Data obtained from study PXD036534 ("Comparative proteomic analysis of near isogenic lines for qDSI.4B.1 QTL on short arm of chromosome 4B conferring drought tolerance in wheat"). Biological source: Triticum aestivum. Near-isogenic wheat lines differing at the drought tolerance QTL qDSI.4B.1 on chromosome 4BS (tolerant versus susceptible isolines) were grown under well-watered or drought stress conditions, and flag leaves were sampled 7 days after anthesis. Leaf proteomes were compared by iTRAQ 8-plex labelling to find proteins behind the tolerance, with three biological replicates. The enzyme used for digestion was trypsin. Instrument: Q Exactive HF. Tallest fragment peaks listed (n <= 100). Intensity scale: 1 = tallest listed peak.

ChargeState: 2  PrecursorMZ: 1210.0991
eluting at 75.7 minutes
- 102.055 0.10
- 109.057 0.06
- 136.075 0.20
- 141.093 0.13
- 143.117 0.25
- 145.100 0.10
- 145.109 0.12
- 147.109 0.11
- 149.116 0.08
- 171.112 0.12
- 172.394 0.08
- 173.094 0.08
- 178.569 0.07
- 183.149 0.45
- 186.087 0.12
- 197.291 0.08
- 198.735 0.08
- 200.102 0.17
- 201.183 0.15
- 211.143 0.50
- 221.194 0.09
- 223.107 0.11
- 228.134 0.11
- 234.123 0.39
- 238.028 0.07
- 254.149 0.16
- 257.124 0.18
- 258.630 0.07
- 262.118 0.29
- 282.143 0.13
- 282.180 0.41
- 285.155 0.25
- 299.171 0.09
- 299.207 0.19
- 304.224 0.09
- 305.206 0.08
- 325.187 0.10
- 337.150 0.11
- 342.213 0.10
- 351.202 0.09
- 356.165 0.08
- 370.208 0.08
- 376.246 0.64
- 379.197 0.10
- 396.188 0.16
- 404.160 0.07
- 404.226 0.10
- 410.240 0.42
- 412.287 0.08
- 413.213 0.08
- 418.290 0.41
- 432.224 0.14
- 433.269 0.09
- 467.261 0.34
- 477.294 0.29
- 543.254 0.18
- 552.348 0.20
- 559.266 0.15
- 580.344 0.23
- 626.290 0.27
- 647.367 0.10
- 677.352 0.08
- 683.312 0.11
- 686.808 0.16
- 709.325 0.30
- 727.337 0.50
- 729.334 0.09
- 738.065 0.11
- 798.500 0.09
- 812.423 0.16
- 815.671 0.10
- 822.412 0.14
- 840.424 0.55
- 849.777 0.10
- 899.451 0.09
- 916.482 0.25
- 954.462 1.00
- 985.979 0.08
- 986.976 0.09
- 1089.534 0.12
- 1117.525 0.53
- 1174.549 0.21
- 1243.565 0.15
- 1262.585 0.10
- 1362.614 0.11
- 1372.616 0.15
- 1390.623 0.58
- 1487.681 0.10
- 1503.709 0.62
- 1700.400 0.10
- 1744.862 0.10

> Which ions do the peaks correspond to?
223.11 (y2); 337.15 (y3); 916.48 (y9); 376.25 (b1); 477.29 (b2); 626.29 (b3); 727.34 (b4); 840.42 (b5); 954.46 (b6); 1117.53 (b7); 1174.55 (b8); 1390.62 (b10); 1503.71 (b11); 432.22 (y4-H2O); 899.45 (y9-NH3); 709.33 (b4-H2O); 822.41 (b5-H2O); 1243.57 (b9-H2O); 1372.62 (b10-H2O); 812.42 (a5); 1089.53 (a7); 257.12 (int. AQG); 282.18 (int. PLA); 285.16 (int. GIN); 299.17 (int. QGI); 370.21 (int. LAQG); 410.24 (int. PLAQ); 413.21 (int. QGIN); 467.26 (int. PLAQG); 580.34 (int. PLAQGI); 102.06 (imm. E); 136.08 (imm. Y)

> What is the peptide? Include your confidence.
[iTRAQ8plex]-ATC[Methylthio]TINYGSELPLAQGINFG (secure)